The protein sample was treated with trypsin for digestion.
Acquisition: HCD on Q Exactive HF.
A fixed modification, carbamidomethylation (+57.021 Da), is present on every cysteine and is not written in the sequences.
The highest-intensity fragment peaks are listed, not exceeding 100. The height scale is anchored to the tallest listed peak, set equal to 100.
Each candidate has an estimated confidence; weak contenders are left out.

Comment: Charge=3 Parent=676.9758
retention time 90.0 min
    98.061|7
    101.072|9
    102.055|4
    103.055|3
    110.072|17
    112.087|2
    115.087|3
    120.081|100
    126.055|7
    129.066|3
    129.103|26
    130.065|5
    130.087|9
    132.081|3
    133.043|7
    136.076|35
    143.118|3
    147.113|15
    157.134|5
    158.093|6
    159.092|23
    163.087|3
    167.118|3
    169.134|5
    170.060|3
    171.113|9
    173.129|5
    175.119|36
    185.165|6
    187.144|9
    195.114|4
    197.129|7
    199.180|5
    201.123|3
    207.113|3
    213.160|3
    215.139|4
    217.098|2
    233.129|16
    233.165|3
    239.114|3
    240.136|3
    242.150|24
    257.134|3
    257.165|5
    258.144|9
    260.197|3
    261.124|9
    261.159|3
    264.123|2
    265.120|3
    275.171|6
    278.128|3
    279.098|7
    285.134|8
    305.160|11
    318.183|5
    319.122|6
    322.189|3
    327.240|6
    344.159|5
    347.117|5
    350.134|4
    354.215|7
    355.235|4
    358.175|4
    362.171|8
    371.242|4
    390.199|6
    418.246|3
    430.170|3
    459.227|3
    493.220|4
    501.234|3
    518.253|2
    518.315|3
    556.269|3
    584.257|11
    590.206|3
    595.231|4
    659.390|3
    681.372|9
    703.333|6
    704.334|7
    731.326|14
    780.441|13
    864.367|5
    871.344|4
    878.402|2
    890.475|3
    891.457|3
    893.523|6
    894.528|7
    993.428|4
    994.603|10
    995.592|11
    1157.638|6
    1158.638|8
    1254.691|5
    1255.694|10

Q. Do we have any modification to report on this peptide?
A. No, none.

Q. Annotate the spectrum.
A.
- y1 +K, 147.113
- y2 +Q, 275.171
- y3 +D, 390.199
- y4 +Q, 518.253
- y5 +W, 704.334
- y6 +C, 864.367
- b2 +HF, 285.134
- b5++ +GQG, 264.123
- b6 +G, 584.257
- b7 +F, 731.326
- b8 +F, 878.402
- y1-H2O, 129.103
- y1-NH3, 130.087
- y2-NH3, 258.144
- y4-NH3, 501.234
- y5-NH3++, 344.159
- a7, 703.333
- int WQD, 430.170
- int CWQD, 590.206
- immonium Q, 101.072
- immonium H, 110.072
- immonium F, 120.081
- immonium C(cam), 133.043
- immonium W, 159.092

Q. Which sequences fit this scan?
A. HFGQGGFFSSLCWQDQK - firm
Likely also present: PPYTIVYFPVR (2+), giving y1 175.119, b2 195.114, b3 358.175, y3 371.242, b4 459.227, y5 681.372, y6 780.441, y7 893.523, y9 1157.638, y10 1254.691